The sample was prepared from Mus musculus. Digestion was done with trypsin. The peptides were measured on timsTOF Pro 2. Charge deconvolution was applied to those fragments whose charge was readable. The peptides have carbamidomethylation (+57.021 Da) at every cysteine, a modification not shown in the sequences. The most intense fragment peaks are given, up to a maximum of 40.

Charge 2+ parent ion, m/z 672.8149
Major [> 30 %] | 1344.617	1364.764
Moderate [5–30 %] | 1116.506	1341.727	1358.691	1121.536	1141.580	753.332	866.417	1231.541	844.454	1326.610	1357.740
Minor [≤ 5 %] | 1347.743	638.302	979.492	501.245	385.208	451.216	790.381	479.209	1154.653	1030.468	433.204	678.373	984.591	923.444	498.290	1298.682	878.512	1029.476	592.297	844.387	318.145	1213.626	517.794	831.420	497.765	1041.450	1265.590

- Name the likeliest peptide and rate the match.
  * LDSYLDHYYR: 0.99

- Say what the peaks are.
  p (1344.617) | y8 (1116.506) | y5 (753.332) | y6 (866.417) | y9 (1231.541) | y4 (638.302) | y3 (501.245) | a4 (451.216) | b4 (479.209) | y7 (1029.476) | b5 (592.297) | b7 (844.387)

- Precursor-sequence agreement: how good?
  Calculated m/z 672.8146 implies an error of +0.5 ppm.

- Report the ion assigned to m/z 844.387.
  The peak at m/z 844.387 is b7: the first 7 residues (LDSYLDH), charge 1+.